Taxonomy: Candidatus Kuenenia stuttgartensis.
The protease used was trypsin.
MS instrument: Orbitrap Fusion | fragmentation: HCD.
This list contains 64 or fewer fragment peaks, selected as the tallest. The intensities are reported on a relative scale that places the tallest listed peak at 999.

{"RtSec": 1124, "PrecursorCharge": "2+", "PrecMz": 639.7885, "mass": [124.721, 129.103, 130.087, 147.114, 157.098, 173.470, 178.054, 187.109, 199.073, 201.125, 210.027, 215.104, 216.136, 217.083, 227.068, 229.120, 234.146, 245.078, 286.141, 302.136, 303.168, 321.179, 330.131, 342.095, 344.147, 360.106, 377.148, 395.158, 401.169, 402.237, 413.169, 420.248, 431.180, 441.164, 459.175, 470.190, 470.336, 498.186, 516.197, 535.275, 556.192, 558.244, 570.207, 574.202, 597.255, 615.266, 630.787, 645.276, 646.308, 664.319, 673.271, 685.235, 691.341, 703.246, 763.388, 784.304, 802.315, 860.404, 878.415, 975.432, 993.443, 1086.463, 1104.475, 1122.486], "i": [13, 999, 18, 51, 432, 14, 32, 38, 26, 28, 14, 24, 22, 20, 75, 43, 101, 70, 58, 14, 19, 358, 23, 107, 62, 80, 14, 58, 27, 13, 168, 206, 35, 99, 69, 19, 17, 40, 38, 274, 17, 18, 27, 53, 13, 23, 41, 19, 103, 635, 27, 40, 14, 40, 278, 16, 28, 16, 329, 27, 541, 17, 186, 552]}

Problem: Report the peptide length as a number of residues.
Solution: It has 12 residues.

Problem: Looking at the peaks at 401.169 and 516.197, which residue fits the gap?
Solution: The two peaks differ by 115.028; this matches aspartate (D), residue mass 115.027.

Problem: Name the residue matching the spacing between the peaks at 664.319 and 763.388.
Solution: Gap of 99.069 observed, consistent with residue mass 99.068 for valine (V).

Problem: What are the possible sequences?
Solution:
#1 GVEDDVEDVSSK (prob. 99%)

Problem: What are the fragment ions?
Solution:
| m/z | ion |
|---|---|
| 129.103 | a2 |
| 664.319 | y6 |
| 1122.486 | y10 |
| 993.443 | y9 |
| 157.098 | b2 |
| 321.179 | y3 |
| 878.415 | y8 |
| 763.388 | y7 |
| 535.275 | y5 |
| 420.248 | y4 |
| 1104.475 | y10-H2O |
| 342.095 | int(EDD-H2O) |
| 646.308 | y6-H2O |
| 234.146 | y2 |
| 360.106 | int(EDD) |
| 227.068 | int(ED-H2O) |
| 245.078 | int(ED) |
| 459.175 | int(VEDD) |
| 344.147 | int(VED) |
| 286.141 | b3 |
| 147.114 | y1 |
| 229.120 | int(VE) |
| 630.787 | precursor-H2O²⁺ |
| 498.186 | b5-H2O |
| 516.197 | b5 |
| 187.109 | int(VS) |
| 431.180 | int(EDVS) |
| 201.125 | int(VE-CO) |
| 401.169 | b4 |
| 975.432 | y9-H2O |
| 215.104 | int(DV) |
| 615.266 | b6 |
| 330.131 | int(DDV) |
| 216.136 | y2-H2O |
| 217.083 | int(ED-CO) |
| 303.168 | y3-H2O |
| 130.087 | y1-NH3 |
| 860.404 | y8-H2O |
| 302.136 | int(DVS) |
| 597.255 | b6-H2O |
| 402.237 | y4-H2O |

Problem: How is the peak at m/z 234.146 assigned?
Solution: What appears at m/z 234.146 is y2, namely the last 2 residues (SK), charge 1+.